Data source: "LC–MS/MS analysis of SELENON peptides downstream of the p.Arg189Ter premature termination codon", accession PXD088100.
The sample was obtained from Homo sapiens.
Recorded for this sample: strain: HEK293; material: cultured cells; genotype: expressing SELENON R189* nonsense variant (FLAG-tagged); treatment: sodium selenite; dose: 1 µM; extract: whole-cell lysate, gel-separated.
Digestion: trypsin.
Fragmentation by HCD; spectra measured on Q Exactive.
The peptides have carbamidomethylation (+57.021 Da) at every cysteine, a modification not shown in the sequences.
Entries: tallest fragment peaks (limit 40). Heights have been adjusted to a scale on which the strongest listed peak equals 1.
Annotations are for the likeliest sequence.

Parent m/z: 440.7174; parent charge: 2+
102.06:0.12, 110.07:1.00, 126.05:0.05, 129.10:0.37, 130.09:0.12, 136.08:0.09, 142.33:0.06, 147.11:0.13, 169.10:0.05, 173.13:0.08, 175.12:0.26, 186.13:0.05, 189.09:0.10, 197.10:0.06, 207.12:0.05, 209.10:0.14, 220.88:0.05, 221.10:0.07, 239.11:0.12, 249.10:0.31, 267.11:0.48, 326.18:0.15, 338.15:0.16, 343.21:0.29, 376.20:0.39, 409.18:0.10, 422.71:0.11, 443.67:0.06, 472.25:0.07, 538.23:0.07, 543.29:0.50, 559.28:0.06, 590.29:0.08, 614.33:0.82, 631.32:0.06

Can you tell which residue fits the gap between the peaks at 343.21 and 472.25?
With a residue mass of 129.04, glutamate (E) matches the gap of 129.04.

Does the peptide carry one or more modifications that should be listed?
Yes, modified as follows: acetylation on the N-terminus.

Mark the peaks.
y1 +R 175.12 | y3 +PA 343.21 | y4 +E 472.25 | y5 +A 543.29 | y6 +A 614.33 | y7++ +H 376.20 | b2 +[+42.0106]-SH 267.11 | b3 +A 338.15 | b4 +A 409.18 | b5 +E 538.23 | y3-NH3 326.18 | b2-H2O 249.10 | a1 102.06 | a2 239.11 | PA internal 169.10 | HA internal 209.10 | imm. H 110.07

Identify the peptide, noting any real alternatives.
[+42.0106]-SHAAEPAR (high, 99%)

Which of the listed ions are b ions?
b2, b3, b4 and b5.